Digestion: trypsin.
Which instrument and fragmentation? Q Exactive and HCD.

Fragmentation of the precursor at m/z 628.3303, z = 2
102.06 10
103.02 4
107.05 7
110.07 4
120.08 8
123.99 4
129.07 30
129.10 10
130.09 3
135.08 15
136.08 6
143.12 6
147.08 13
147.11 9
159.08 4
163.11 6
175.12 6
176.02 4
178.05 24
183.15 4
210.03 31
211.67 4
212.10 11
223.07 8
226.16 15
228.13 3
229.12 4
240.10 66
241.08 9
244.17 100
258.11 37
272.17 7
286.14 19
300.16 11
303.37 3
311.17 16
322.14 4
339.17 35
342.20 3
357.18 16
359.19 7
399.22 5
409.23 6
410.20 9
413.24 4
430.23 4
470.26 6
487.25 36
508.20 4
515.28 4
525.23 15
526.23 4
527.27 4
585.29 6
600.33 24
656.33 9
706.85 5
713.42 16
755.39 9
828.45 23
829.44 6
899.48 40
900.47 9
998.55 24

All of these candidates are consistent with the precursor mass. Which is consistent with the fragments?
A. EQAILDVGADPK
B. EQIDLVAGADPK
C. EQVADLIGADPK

Selected: C, EQVADLIGADPK. b and y ions matched to peaks: 7 for A, 7 for B and 13 for C.

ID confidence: 0.99
Interpreted peaks: 147.11 -> y1, 244.17 -> y2, 359.19 -> y3, 430.23 -> y4, 487.25 -> y5, 600.33 -> y6, 713.42 -> y7, 828.45 -> y8, 899.48 -> y9, 998.55 -> y10, 258.11 -> b2, 357.18 -> b3, 656.33 -> b6, 129.10 -> y1-18, 130.09 -> y1-17, 226.16 -> y2-18, 240.10 -> b2-18, 241.08 -> b2-17, 339.17 -> b3-18, 410.20 -> b4-18, 525.23 -> b5-18, 102.06 -> a1, 129.07 -> GA internal, 228.13 -> QV internal, 229.12 -> DL internal, 286.14 -> VAD internal, 300.16 -> ADL internal, 342.20 -> DLI internal, 399.22 -> VADL internal, 413.24 -> ADLI internal